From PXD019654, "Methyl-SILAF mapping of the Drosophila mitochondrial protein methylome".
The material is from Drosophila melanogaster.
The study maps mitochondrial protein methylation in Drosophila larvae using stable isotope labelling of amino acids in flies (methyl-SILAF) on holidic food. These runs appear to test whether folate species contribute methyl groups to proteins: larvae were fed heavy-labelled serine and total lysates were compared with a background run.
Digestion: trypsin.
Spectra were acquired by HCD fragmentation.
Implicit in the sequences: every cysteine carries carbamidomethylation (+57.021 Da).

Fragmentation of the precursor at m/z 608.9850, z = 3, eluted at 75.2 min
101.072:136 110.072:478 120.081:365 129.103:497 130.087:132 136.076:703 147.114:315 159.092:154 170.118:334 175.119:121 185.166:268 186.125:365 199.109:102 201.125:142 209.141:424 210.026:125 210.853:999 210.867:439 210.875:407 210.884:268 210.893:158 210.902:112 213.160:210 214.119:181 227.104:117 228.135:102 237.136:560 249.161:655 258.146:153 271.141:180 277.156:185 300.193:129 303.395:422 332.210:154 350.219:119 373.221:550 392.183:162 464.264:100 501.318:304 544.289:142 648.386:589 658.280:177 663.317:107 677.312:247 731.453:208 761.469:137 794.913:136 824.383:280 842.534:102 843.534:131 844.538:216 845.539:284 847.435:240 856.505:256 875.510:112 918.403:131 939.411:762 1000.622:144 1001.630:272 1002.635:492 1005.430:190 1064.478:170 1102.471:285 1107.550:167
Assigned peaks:
m/z 648.386: y5
m/z 237.136: b2
m/z 373.221: y3
m/z 110.072: imm(H)
m/z 209.141: a2
m/z 120.081: imm(F)
m/z 501.318: y4
m/z 1064.478: b9
m/z 332.210: b3-H2O
m/z 544.289: y9-NH3^2+
m/z 761.469: y6
m/z 101.072: imm(Q)
m/z 794.913: y13^2+
m/z 175.119: y1
m/z 350.219: b3
m/z 875.510: y7
m/z 464.264: b4
Sequence: HVLNEQDNNIFKPTR, 99%
Mods: none; Theoretical neutral mass: 1823.9278 Da; Precursor mass error: +2.9 ppm; Backbone bonds with an ion: 9 of 14; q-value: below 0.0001; Species: Drosophila melanogaster